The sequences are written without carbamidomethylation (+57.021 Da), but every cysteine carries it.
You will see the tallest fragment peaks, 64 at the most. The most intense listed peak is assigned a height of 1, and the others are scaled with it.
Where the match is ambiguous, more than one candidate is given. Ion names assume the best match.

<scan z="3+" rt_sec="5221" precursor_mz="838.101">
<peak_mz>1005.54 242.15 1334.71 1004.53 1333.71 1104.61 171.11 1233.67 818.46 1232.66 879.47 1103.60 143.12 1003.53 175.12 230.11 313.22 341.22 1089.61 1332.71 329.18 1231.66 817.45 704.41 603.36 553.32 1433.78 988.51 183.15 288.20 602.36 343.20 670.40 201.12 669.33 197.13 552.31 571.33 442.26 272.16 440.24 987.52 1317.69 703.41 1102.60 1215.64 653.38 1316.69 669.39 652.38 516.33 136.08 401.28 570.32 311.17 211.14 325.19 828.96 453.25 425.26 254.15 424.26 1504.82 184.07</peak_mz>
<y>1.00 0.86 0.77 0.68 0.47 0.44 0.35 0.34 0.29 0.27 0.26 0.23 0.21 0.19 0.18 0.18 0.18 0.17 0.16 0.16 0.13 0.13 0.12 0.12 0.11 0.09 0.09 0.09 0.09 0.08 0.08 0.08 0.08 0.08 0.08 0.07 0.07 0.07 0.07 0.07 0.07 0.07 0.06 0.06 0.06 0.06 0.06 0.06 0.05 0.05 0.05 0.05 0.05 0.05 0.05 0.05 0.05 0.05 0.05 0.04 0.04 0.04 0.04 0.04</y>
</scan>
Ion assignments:
175.12 → y1
669.33 → y5
879.47 → y7
440.24 → y7++
1089.61 → y9
136.08 → immonium Y
Likeliest peptide: TTTFQSGHLSYVTPLPISFPYR (prob. 60%)
Measured neutral mass: 2511.281 Da

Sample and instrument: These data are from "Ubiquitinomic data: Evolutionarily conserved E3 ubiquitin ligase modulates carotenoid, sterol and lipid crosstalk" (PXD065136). The sample material stems from Phaffia rhodozyma. Digest: trypsin. Spectra were acquired by HCD fragmentation; the instrument was Q Exactive HF-X.